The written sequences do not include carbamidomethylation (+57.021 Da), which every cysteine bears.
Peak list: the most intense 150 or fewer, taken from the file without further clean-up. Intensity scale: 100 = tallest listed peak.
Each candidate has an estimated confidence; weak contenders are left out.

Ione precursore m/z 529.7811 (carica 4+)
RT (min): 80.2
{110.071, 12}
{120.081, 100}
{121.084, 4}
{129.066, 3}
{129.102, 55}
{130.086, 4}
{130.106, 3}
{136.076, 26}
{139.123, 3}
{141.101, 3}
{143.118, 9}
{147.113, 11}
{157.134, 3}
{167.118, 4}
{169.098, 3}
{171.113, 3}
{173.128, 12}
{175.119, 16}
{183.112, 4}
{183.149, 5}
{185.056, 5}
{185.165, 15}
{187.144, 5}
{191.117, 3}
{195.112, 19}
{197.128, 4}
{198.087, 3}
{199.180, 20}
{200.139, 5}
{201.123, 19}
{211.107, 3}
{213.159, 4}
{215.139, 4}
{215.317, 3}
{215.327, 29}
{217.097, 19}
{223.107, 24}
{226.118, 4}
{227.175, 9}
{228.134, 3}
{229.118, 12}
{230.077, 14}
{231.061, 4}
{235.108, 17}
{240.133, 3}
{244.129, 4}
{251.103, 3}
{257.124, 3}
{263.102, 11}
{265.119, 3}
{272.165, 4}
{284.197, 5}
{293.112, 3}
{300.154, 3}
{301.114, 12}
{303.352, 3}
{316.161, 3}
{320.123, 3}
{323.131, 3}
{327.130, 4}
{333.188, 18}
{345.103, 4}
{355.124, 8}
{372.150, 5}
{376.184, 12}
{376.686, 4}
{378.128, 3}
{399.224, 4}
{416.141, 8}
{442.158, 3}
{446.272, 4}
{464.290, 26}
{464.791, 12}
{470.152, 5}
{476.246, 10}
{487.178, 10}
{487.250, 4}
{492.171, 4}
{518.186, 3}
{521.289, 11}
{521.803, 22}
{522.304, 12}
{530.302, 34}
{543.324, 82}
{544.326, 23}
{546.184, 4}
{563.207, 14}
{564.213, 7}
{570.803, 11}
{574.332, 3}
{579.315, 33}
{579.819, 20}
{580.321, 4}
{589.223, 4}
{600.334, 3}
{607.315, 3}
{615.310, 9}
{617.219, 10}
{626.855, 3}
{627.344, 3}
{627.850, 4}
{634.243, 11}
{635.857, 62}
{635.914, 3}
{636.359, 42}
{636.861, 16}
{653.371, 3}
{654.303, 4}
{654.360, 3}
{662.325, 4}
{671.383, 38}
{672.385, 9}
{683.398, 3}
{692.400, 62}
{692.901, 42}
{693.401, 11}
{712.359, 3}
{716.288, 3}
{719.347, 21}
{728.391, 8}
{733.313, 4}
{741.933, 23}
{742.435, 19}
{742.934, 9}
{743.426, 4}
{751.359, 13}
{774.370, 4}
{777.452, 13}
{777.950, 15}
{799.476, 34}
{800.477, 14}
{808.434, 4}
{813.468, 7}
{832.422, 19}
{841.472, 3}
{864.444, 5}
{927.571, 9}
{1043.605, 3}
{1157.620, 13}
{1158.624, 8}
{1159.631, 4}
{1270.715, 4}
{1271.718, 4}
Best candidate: FDDNAAVIIDDKKQPIGTR
Match probability: 99%
Competing matches: none
Modifications: none
Elemental formula: C92H150N26O31
Calculated monoisotopic mass: 2115.0960 Da
Matched intensity: 67%
Backbone bonds with an ion: 16 of 18
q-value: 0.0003
Peaks accounted for: 120.081 = imm. F | 121.084 = imm. F M+1 | 143.118 = internal AV-28 | 171.113 = internal AV | 175.119 = y1 | 185.165 = internal VI-28 | 199.180 = internal II-28 | 201.123 = internal ID-28 | 213.159 = internal VI | 226.118 = internal QP | 227.175 = internal II | 229.118 = internal ID | 230.077 = internal DN | 231.061 = internal DD | 235.108 = a2 | 244.129 = internal DK | 257.124 = internal NAA | 263.102 = b2 | 272.165 = y5^2 | 284.197 = internal AVI | 301.114 = internal DNA | 316.161 = y3-17 | 333.188 = y3 | 345.103 = internal DDN | 372.150 = internal DNAA | 378.128 = b3 | 416.141 = internal DDNA | 446.272 = y4 | 464.290 = y8^2 | 464.791 = y8^2 M+1 | 487.250 = internal DDKK | 492.171 = b4 | 521.803 = y9^2 | 522.304 = y9^2 M+1 | 543.324 = y5 | 544.326 = y5 M+1 | 546.184 = b5-17 | 563.207 = b5 | 564.213 = b5 M+1 | 570.803 = y10-17^2 | 579.315 = y10^2 | 579.819 = y10^2 M+1 | 580.321 = y10^2 M+2 | 617.219 = b6-17 | 626.855 = y11-18^2 | 627.344 = y11-17^2 | 627.850 = y11-17^2 M+1 | 634.243 = b6 | 635.857 = y11^2 | 636.359 = y11^2 M+1 | 636.861 = y11^2 M+2 | 653.371 = y6-18 | 654.360 = y6-17 | 671.383 = y6 | 672.385 = y6 M+1 | 683.398 = y12-18^2 | 692.400 = y12^2 | 692.901 = y12^2 M+1 | 693.401 = y12^2 M+2 | 716.288 = b7-17 | 733.313 = b7 | 741.933 = y13^2 | 742.435 = y13^2 M+1 | 742.934 = y13^2 M+2 | 777.452 = y14^2 | 777.950 = y14^2 M+1 | 799.476 = y7 | 800.477 = y7 M+1 | 927.571 = y8 | 1157.620 = y10 | 1158.624 = y10 M+1 | 1159.631 = y10 M+2 | 1270.715 = y11 | 1271.718 = y11 M+1

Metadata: Conditions of this sample: organism: microbial mat metagenome (Epsilon- and Gammaproteobacteria); material: filamentous microbial biofilm; setting: shallow-water marine gas vent, about 3 m depth; extract: total protein, Laemmli buffer and urea, in-gel trypsin digest; method: label-free nanoLC-MS/MS, C18, Q Exactive HF, data-dependent acquisition. Digestion enzyme: trypsin.